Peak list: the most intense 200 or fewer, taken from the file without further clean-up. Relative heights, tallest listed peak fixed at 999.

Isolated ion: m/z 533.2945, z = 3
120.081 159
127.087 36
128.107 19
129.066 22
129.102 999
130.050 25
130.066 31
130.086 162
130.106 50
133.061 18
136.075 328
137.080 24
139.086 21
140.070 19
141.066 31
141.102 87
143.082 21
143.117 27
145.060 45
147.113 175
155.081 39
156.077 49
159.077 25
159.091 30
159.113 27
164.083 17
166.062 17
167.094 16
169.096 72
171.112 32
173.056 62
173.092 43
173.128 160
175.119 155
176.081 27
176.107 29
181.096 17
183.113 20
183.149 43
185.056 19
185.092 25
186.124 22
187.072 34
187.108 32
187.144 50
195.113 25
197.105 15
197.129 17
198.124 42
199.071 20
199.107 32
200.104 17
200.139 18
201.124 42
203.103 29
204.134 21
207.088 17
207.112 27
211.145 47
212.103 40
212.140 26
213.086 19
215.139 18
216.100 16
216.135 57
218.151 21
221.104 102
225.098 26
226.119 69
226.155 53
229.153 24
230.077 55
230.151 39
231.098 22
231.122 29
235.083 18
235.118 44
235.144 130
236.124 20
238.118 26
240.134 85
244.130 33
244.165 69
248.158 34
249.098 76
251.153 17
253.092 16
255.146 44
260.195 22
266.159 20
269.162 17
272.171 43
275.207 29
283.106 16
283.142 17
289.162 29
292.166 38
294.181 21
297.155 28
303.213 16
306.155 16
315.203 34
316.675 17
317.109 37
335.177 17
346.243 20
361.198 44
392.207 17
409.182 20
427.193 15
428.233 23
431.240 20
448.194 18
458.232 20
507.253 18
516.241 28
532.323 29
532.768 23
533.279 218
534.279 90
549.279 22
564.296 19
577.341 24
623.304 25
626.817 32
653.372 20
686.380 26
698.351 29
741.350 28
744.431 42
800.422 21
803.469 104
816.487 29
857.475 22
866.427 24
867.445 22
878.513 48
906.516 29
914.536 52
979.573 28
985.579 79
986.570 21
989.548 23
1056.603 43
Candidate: DGGSKPAAGLSRPGVTK - near certain, 99%
PTMs: none; Elemental formula: C67H116N22O23; Matched intensity: 28%; Backbone bonds with an ion: 12 of 16; Order taken from the database: D1-G2, S11-R12, P13-V15
What each peak is: 129.102: y(1)-H2O | 130.086: y(1)-NH3 | 145.060: a(2) | 147.113: y(1) | 173.056: b(2) | 230.077: b(3) | 230.151: y(2)-H2O | 248.158: y(2) | 251.153: y(5)²⁺ | 317.109: b(4) | 427.193: b(5)-H2O | 549.279: b(12)²⁺ | 577.341: y(12)²⁺ | 741.350: b(9) | 744.431: y(7) | 914.536: y(9) | 985.579: y(10) | 1056.603: y(11)

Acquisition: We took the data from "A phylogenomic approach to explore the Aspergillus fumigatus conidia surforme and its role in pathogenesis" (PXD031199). Experimental condition: material: conidial surface peptides (trypsin shaving); medium: potato dextrose agar. Proteins were subjected to digestion with trypsin. What were the spectra measured on? Q Exactive HF.